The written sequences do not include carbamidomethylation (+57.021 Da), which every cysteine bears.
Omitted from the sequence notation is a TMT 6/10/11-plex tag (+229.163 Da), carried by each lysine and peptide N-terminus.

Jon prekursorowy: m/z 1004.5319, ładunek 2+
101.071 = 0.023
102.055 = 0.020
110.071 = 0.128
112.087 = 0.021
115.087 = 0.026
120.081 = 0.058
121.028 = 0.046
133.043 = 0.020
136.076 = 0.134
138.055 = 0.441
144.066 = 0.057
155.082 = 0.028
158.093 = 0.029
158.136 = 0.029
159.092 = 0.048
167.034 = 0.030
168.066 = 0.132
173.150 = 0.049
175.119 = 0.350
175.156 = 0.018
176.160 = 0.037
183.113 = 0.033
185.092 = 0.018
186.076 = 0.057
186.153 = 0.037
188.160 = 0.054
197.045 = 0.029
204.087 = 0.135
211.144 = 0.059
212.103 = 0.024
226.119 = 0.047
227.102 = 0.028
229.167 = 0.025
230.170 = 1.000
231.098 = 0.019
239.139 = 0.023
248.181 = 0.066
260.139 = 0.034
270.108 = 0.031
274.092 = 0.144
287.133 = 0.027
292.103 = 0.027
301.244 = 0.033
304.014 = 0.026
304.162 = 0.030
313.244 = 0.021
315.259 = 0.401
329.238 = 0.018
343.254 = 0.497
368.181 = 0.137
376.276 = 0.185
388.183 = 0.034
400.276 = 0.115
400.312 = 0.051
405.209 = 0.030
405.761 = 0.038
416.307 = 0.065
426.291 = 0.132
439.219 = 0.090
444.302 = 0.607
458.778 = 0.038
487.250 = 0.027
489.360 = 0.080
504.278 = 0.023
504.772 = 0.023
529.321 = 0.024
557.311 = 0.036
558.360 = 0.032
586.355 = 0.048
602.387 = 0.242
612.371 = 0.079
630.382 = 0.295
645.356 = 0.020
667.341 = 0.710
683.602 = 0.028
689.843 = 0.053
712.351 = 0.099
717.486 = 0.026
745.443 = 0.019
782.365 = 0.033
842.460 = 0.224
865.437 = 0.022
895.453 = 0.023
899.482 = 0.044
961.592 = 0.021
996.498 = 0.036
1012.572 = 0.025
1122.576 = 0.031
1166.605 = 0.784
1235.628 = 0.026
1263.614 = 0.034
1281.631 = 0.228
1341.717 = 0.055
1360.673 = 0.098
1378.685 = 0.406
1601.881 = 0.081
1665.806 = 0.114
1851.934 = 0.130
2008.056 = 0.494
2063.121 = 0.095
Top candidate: ITWPN[Deamidated]GLTLDYVTER [very high, 99%]
Error: -1.2 ppm; Intensity explained: 68%; Cleavages seen: 14 of 14; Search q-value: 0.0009; From protein: Prolow-density lipoprotein receptor-related protein 1 (LRP1, Q07954); Measured neutral mass: 2007.049 Da
Matched peaks: 230.170 -> tag ion; 1166.605 -> y10; 667.341 -> y5; 444.302 -> b2; 343.254 -> b1; 2008.056 -> prec; 1378.685 -> y12; 315.259 -> a1; 175.119 -> y1; 630.382 -> b3; 602.387 -> a3; 1281.631 -> y11; 842.460 -> b5; 136.076 -> imm. Y; 426.291 -> b2-18; 1665.806 -> y14; 1360.673 -> y12-18; 612.371 -> b3-18; 416.307 -> a2; 1341.717 -> b10; 689.843 -> y12^2; 159.092 -> imm. W; 899.482 -> b6; 996.498 -> y8; 388.183 -> y3-17; 1263.614 -> y11-18; 782.365 -> y6; 270.108 -> internal-PN[Deamidated]G; 304.162 -> y2; 405.209 -> y3; 158.093 -> y1-17; 287.133 -> y2-17; 487.250 -> y4-17; 1012.572 -> b7; 504.278 -> y4; 895.453 -> y7; 112.087 -> imm. R-17; 102.055 -> imm. E; 231.098 -> internal-TE

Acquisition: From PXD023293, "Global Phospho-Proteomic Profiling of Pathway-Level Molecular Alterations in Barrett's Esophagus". Sample species: Homo sapiens. Sample details: material: esophageal biopsy; multiplexed: Barrett's esophagus, paired adjacent normal and non-Barrett's control biopsies. The protein sample was treated with trypsin for digestion. Instrument: Q Exactive HF-X. These are deconvoluted peaks, so an ion of higher charge, the precursor included, can appear at its 1+ m/z.